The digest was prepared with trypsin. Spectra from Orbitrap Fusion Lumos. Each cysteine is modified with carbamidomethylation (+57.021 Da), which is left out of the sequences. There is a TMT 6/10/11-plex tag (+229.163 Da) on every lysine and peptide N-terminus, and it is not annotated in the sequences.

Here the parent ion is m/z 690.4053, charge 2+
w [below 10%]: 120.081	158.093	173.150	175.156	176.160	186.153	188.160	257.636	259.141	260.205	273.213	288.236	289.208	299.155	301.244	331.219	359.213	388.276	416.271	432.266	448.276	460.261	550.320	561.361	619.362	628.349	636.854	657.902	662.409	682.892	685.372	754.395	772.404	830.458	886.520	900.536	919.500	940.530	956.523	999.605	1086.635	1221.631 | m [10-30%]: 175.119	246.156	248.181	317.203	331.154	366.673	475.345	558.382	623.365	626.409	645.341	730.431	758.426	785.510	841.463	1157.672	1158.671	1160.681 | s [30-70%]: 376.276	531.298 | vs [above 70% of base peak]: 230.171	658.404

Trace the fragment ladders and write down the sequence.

The neutral mass of the precursor (m/z 690.4053, 2+) is 1378.796 Da.

b fragments, read from the N-terminus, starting with one proton (1.007):
b1 317.203: +316.196 = S with the terminal +229.16
b2 416.271: +99.068 = V
b3 531.298: +115.027 = D
b? 645.341: +114.043 = tentatively N, or G + G
b? 758.426: +113.085 = L/I
Final b -> MH+ less water: 603.37 = a gap, not read here

These singly charged ions give only part of the sequence: SVD(114.043 Da)L(603.37 Da). Mass does not tell L from I, so L stands for either.

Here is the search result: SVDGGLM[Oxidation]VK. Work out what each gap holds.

114.043 = GG (calculated 114.043)
603.37 = M[Oxidation]VK[TMT6plex] (calculated 603.362)
Whole peptide: calculated 1378.790 Da, measured 1378.796.

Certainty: firm, 99%
Annotated peaks:
- 230.171: intact tag
- 658.404: precursor-CH4SO++
- 531.298: b3
- 376.276: y1
- 317.203: b1
- 785.510: y6-CH4SO
- 758.426: b6
- 558.382: y3-CH4SO
- 841.463: b7-CH4SO
- 645.341: b5
- 730.431: a6
- 475.345: y2
- 416.271: b2
- 388.276: a2
- 289.208: a1
- 900.536: y7-CH4SO
- 940.530: b8-CH4SO
- 999.605: y8-CH4SO
Probable co-eluting peptide: ETPQSLAFTR (2+), giving y1 175.119, b2 460.261, b4 685.372, b5 772.404, y8 919.500, b7 956.523